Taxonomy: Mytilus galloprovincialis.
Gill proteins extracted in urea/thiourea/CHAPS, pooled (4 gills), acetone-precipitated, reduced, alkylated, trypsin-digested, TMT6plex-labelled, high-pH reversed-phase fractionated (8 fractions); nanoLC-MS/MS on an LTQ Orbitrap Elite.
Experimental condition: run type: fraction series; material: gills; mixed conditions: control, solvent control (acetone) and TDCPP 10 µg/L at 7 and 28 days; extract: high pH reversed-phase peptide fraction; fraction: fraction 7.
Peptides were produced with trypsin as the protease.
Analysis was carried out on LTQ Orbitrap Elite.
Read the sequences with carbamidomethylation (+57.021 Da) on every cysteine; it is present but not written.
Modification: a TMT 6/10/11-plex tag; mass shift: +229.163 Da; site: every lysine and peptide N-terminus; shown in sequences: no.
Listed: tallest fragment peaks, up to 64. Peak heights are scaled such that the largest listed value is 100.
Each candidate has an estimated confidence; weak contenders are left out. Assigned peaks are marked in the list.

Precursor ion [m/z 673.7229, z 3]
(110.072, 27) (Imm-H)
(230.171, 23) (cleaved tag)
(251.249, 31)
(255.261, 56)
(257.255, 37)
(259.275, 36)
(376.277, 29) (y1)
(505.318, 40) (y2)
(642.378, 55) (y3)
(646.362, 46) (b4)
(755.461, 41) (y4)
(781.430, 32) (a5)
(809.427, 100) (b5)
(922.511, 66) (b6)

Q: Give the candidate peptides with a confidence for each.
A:
  DLTSYLQTLLHEK | high

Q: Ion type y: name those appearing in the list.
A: y1, y2, y3 and y4.

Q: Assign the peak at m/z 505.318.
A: The ion y2 accounts for m/z 505.318: the last 2 residues (EK), charge 1+.